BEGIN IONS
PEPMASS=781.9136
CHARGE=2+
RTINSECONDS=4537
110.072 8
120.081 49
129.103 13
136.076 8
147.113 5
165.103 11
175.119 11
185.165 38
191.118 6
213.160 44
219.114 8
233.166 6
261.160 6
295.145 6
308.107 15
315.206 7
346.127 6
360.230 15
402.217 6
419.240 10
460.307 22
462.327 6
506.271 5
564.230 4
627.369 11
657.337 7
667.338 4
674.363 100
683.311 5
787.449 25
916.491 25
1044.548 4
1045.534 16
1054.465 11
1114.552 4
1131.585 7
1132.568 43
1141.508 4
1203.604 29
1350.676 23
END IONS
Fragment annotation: 674.363 (y6), 120.081 (Imm-F), 213.160 (b2), 1132.568 (y10), 185.165 (a2), 1203.604 (y11), 916.491 (y8), 787.449 (y7), 1350.676 (y12), 1045.534 (y9), 360.230 (b3), 175.119 (y1), 419.240 (y3), 219.114 (int(FA)), 657.337 (y6-NH3), 346.127 (int(SQ(+0.98)E)), 191.118 (int(FA-CO)), 261.160 (int(LF)), 402.217 (y3-NH3), 233.166 (int(LF-CO)), 506.271 (y4), 1114.552 (y10-H2O)
Candidate: VLFASQ(+0.98)EIPASPFR, very strong, 99%
Molecular formula: C73H111N17O21; Calculated mass: 1561.8140 Da; Protein: Filamin-B (FLNB, O75369); Protein positions: 823-836; Species: Homo sapiens

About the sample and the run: The sample analysed here came from Homo sapiens. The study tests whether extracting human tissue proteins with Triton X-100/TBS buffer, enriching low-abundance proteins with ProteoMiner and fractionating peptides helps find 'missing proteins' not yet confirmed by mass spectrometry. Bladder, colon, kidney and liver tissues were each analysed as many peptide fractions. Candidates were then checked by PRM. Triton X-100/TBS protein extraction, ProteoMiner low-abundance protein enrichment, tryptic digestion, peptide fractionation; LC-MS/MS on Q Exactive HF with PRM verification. Sample conditions: material: liver tissue; method: LC-MS/MS, Q Exactive HF. Digestion enzyme: trypsin. The spectra were recorded with HCD fragmentation.